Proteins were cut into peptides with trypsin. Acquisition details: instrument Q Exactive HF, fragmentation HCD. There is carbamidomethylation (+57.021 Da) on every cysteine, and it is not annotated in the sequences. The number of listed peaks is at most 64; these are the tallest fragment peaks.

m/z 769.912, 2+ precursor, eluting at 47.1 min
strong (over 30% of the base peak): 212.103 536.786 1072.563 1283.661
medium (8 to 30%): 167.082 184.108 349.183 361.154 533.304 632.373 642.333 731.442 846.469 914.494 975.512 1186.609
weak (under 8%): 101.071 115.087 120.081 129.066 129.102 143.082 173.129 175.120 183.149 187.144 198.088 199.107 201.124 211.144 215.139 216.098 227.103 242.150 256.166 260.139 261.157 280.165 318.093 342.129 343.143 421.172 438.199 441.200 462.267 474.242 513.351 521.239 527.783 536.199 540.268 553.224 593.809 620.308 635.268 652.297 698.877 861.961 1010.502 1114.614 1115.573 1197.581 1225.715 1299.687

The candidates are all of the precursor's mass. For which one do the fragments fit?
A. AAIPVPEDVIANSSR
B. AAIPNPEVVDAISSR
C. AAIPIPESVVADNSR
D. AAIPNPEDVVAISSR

D, sequence AAIPNPEDVVAISSR. The matched b and y ions number 9 for A, 15 for B, 8 for C and 17 for D.

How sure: 99%
Ions assigned:
mz,ion
175.120,y1 +R
349.183,y3 +SS
462.267,y4 +I
533.304,y5 +A
632.373,y6 +V
731.442,y7 +V
846.469,y8 +D
975.512,y9 +E
1072.563,y10 +P
536.786,y10++
1186.609,y11 +N
593.809,y11++
1283.661,y12 +P
642.333,y12++
698.877,y13++ +I
143.082,b2 +AA
256.166,b3 +I
527.783,y10-H2O++
115.087,a2
173.129,IS-CO internal
183.149,IP-CO internal
184.108,PN-CO internal
199.107,PE-CO internal
201.124,IS internal
211.144,IP internal
212.103,PN internal
227.103,PE internal
342.129,PED internal
438.199,PNPE internal
441.200,PEDV internal
540.268,PEDVV internal
553.224,PNPED internal
652.297,PNPEDV internal